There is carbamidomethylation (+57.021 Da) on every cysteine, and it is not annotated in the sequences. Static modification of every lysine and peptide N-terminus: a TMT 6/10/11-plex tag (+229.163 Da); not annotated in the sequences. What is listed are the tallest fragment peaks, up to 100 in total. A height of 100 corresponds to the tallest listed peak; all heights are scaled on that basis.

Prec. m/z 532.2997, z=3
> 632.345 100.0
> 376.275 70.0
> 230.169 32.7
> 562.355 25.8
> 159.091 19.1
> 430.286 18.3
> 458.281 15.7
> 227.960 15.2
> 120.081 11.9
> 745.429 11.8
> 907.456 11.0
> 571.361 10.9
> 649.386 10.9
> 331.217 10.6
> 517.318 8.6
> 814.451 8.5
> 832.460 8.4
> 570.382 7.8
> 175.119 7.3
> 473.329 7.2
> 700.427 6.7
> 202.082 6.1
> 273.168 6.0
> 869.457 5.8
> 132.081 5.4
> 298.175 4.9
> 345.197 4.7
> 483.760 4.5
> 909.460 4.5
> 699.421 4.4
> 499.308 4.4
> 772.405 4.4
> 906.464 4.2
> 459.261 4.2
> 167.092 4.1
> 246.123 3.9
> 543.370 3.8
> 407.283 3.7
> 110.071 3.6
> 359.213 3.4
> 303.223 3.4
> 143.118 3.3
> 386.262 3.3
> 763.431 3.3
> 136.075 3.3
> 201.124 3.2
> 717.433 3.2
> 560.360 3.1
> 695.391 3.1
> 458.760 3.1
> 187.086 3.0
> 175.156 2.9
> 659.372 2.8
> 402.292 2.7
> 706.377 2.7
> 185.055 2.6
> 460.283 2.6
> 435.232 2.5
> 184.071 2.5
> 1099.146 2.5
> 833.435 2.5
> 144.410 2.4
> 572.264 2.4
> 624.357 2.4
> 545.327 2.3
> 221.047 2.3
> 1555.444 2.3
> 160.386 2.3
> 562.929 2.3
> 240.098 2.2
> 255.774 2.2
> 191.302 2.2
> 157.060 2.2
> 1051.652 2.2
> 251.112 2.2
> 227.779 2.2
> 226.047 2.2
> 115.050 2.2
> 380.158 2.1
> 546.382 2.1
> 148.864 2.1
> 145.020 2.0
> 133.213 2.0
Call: TVSDISNSWK
Confidence in the match: confident, 99%
Mods: only the fixed ones | Molecular formula: C65[13C]8H117N15[15N]2O22 | Mass error: +0.3 ppm | Explained intensity: 59% | Bonds covered: 9 of 9 | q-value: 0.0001 | Observed mass: 1593.877 Da
Annotated peaks: immonium W 159.091, int(SN-H2O) 184.071, int(IS) 201.124, int(SN) 202.082, cleaved tag 230.169, y2-NH3++ 273.168, a1+ 303.223, b1+ 331.217, y1+ 376.275, a2+ 402.292, b2+ 430.286, b3-H2O+ 499.308, b3+ 517.318, y2-NH3+ 545.327, y2+ 562.355, b4+ 632.345, y3+ 649.386, a5+ 717.433, b5+ 745.429, y4+ 763.431, b6-H2O+ 814.451, b6+ 832.460, y5-NH3+ 833.435

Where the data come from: The origin of the sample is Drosophila melanogaster. Experimental condition: material: embryos; time: 18-24 h after egg laying; extract: anti-HA immunoprecipitation; mixed conditions: BRWD3-HA IP and Oregon-R control IP, 3 replicates each. Protein cleavage by trypsin. Instrument and fragmentation method: Orbitrap Fusion, HCD.